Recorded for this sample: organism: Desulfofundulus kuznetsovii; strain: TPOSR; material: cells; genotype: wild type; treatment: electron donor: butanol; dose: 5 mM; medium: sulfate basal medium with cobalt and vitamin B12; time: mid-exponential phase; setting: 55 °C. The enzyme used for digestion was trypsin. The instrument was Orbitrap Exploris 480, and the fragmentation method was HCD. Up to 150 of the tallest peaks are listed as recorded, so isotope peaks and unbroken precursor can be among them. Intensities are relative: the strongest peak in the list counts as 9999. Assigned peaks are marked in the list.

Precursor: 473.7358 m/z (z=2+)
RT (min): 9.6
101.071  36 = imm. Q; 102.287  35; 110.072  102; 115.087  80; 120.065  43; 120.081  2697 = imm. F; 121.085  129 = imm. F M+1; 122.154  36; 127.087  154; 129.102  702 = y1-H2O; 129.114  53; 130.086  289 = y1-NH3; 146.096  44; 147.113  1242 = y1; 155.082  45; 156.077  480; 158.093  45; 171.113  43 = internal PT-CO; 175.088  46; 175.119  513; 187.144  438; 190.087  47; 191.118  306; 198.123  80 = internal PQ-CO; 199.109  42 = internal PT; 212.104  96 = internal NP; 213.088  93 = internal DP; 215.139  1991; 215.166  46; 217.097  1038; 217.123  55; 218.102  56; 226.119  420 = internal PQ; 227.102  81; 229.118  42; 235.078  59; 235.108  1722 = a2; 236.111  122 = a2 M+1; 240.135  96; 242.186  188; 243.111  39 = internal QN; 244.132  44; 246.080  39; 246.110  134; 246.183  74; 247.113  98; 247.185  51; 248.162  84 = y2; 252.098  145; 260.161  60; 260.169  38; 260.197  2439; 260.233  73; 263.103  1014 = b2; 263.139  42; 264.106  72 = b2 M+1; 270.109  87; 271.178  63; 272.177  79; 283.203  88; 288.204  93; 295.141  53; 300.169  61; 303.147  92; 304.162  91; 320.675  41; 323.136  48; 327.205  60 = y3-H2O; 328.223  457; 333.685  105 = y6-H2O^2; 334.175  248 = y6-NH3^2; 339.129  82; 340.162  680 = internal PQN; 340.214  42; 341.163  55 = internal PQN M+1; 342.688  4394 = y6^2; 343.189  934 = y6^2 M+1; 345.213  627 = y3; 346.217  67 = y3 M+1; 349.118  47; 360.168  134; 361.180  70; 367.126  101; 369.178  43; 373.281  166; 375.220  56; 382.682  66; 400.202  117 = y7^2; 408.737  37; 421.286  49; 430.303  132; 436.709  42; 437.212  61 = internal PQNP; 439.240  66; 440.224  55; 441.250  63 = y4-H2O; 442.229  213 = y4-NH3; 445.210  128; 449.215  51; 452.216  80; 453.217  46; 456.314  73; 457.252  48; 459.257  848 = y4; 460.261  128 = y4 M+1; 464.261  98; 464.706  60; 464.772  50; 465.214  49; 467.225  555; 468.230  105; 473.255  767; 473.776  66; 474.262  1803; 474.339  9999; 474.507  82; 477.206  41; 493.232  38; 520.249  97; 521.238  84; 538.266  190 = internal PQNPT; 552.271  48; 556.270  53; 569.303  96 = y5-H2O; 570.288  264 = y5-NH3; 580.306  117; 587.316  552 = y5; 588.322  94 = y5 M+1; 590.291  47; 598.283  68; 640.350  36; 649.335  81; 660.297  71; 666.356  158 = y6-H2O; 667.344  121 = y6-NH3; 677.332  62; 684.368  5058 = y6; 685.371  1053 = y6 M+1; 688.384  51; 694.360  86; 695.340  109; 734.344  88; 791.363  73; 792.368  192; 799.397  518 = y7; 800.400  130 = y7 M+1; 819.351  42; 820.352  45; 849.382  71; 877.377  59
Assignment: FDPQNPTK
Reliability: 99%
Elemental formula: C42H63N11O14
Theoretical neutral mass: 945.4556 Da
Precursor error: +1.5 ppm
Bonds covered: 7 of 7
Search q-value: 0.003
Measured neutral mass: 945.457 Da
Order taken from the database: none